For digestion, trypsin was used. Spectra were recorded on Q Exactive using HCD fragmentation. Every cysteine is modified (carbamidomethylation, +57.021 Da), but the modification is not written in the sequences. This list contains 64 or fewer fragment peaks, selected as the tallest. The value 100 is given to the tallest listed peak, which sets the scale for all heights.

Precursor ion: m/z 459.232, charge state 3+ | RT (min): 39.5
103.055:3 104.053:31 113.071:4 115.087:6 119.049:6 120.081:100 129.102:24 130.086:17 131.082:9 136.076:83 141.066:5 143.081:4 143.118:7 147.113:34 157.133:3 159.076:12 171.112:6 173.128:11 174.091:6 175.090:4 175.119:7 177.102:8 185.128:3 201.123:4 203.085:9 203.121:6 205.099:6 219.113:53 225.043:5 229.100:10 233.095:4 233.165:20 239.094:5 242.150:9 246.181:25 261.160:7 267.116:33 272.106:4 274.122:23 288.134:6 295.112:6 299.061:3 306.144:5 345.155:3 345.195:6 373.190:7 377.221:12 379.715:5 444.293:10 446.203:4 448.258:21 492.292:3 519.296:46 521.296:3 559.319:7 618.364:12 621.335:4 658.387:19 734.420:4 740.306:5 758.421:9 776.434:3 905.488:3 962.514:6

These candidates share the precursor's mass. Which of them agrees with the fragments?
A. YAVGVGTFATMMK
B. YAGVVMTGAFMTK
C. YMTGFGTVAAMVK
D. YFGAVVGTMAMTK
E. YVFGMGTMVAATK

The answer is YMTGFGTVAAMVK, option C. Matches (b and y ions) = 2 for A, 1 for B, 8 for C, 1 for D and 1 for E.

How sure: 99%
Peak labels:
104.053 imm. M
115.087 int AA-CO
120.081 imm. F
129.102 y1-H2O
130.086 y1-NH3
131.082 int TG-CO
136.076 imm. Y
141.066 int TG-H2O
143.081 int AA
143.118 int VA-CO
147.113 y1
159.076 int TG
171.112 int VA
173.128 int TV-CO
175.090 int AM-CO
177.102 int GF-CO
201.123 int TV
203.085 int AM
205.099 int GF
233.095 int MT
242.150 int VAA
246.181 y2
267.116 a2
274.122 int AAM
288.134 int TGF-H2O
295.112 b2
306.144 int TGF
373.190 int VAAM
377.221 y3
379.715 y8-H2O++
448.258 y4
519.296 y5
618.364 y6
740.306 b7-H2O
758.421 y8-H2O
776.434 y8
905.488 y9-H2O
962.514 y10-H2O